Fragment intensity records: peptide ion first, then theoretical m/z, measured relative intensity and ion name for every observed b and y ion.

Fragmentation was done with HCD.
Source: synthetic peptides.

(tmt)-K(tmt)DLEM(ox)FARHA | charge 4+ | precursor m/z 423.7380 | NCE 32
227.114 8 y2
227.630 2 y4 2+
294.218 4 b1 2+
301.164 4 y5 2+
351.731 68 b2 2+
374.682 2 y6 2+
383.215 13 y3
454.252 40 y4
472.794 100 b4 2+
489.279 9 b8 3+
534.966 3 b9 3+
546.312 13 b5 2+
601.320 25 y5
619.846 2 b6 2+
655.365 1 b7 2+
733.416 3 b8 2+
748.356 2 y6

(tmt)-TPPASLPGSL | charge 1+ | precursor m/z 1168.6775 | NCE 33
219.134 1 y2
331.218 48 b1
373.208 22 y4
428.271 2 b2
486.292 5 y5
596.361 16 b4
683.393 57 b5
741.414 5 y8
796.477 54 b6
838.467 100 y9
893.529 1 b7
950.551 3 b8
1037.583 4 b9

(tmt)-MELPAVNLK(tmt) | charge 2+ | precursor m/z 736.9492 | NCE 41
361.211 29 b1
376.276 26 y1
489.360 14 y2
490.253 100 b2
603.337 28 b3
700.390 8 b4
702.471 9 y4
771.427 20 b5
773.508 5 y5
870.561 33 y6
983.645 4 y7
984.539 7 b7
1097.623 2 b8
1112.688 2 y8

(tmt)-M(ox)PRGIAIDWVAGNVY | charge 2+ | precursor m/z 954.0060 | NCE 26
281.150 6 y2
377.206 9 b1
395.193 1 y3
452.214 2 y4
492.797 2 b7 2+
523.251 6 y5
550.310 32 b8 2+
622.320 2 y6
630.359 1 b3
643.350 12 b9 2+
692.884 25 b10 2+
728.403 28 b11 2+
756.913 18 b12 2+
765.907 2 y14 2+
808.399 15 y7
813.935 94 b13 2+
863.469 100 b14 2+
871.502 1 b6
984.586 5 b7
1099.613 19 b8
1285.693 3 b9
1384.761 8 b10
1455.798 3 b11
1530.806 2 y14

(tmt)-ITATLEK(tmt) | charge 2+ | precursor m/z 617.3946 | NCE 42
343.254 97 b1
376.276 100 y1
444.302 55 b2
505.318 51 y2
515.339 43 b3
616.387 65 b4
618.402 35 y3
719.450 32 y4
729.471 18 b5
790.487 27 y5
858.513 26 b6
891.535 60 y6